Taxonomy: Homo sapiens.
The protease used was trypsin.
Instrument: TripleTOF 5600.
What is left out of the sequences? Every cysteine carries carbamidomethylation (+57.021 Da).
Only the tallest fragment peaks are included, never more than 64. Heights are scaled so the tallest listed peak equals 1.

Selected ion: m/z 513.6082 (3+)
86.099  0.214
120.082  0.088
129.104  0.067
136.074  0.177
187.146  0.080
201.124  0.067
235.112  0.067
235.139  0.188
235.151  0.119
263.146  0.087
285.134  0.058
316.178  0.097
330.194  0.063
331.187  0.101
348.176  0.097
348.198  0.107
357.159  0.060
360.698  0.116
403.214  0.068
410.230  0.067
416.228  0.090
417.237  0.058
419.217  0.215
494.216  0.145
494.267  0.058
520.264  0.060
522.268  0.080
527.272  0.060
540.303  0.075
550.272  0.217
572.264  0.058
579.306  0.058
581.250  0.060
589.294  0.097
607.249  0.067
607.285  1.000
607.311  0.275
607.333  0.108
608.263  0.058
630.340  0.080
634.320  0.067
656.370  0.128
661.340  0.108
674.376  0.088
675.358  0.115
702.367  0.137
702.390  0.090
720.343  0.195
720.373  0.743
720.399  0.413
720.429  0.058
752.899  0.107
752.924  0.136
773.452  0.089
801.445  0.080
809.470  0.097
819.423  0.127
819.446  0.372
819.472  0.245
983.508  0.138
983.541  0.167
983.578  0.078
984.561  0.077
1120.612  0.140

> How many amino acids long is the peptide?
A total of 15 residues.

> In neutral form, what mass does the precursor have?
Subtract 1.00728 from the m/z and multiply the result by 3: 1537.803 Da.

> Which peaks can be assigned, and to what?
419.22: y(5)
550.27: y(6)
607.29: y(7)
494.22: b(4)
607.31: b(5)
720.37: b(6)
360.70: b(6)²⁺
819.45: b(7)
410.23: b(7)²⁺
1120.61: b(10)
129.10: y(1)-H2O
316.18: b(3)-H2O
589.29: b(5)-H2O
702.37: b(6)-H2O
801.45: b(7)-H2O
579.31: a(5)
357.16: int. PVC
86.10: immonium L/I

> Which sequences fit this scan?
  HPVCLLVLGMAGSGK (0.99)

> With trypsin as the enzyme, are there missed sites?
The peptide contains none.

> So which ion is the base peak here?
The peak at m/z 607.285 belongs to y(7), i.e. the last 7 residues (GMAGSGK), charge 1+.

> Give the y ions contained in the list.
y5, y6 and y7.

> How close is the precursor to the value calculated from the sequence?
Using the theoretical m/z of 513.6109, one obtains an error of -5.3 ppm.